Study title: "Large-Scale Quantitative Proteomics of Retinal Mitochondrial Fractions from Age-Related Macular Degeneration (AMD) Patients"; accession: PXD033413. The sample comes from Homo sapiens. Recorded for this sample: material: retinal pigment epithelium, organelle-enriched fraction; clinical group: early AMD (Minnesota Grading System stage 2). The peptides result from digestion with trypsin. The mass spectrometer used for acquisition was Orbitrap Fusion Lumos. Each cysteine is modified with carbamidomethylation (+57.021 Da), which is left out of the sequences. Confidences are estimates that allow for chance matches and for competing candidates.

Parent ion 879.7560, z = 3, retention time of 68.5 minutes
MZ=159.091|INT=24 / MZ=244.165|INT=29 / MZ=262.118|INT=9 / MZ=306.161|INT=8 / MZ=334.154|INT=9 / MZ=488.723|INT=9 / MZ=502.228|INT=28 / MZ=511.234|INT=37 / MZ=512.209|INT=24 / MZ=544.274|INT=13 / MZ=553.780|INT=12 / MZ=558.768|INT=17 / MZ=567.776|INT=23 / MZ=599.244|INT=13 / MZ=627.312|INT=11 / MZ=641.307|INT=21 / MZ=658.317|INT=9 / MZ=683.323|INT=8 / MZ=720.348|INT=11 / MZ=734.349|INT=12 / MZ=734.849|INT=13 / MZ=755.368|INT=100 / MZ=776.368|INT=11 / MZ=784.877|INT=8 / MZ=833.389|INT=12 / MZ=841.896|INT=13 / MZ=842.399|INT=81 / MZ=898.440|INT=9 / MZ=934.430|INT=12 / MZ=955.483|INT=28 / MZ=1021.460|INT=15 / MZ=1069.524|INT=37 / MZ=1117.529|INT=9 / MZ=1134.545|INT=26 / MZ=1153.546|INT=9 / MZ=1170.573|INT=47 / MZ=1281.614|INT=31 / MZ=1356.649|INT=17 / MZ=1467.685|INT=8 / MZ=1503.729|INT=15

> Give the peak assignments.
159.091 is imm(W); 244.165 is y2; 262.118 is b2; 306.161 is int FW-28; 334.154 is int FW; 502.228 is b10-18^2; 511.234 is b10^2; 512.209 is int PNGGGE; 544.274 is y6; 558.768 is b11-18^2; 567.776 is b11^2; 641.307 is b12^2; 658.317 is y7; 683.323 is b7; 734.349 is b13^2; 734.849 is b13^2 13C; 755.368 is y8; 776.368 is b14-17^2; 784.877 is b14^2; 833.389 is b15-17^2; 841.896 is b15^2; 842.399 is y9; 898.440 is b16^2; 934.430 is b9; 955.483 is y10; 1021.460 is b10; 1069.524 is y11; 1117.529 is b11-17; 1134.545 is b11; 1153.546 is y12-17; 1170.573 is y12; 1281.614 is b12; 1356.649 is y13; 1467.685 is b13; 1503.729 is y14

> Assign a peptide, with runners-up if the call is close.
FNGGGHINHSIFWTNLSPNGGGEPK (0.99)

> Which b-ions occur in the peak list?
b2, b7, b9, b10, b11, b12, b13, b14, b15 and b16.

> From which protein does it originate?
Superoxide dismutase [Mn], mitochondrial (SOD2, P04179), residues 90 to 114.

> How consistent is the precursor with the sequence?
Error in ppm: -2.2 (calculated m/z 879.7580).

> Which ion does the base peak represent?
The peak at m/z 755.368 belongs to y8, i.e. the last 8 residues (PNGGGEPK), charge 1+.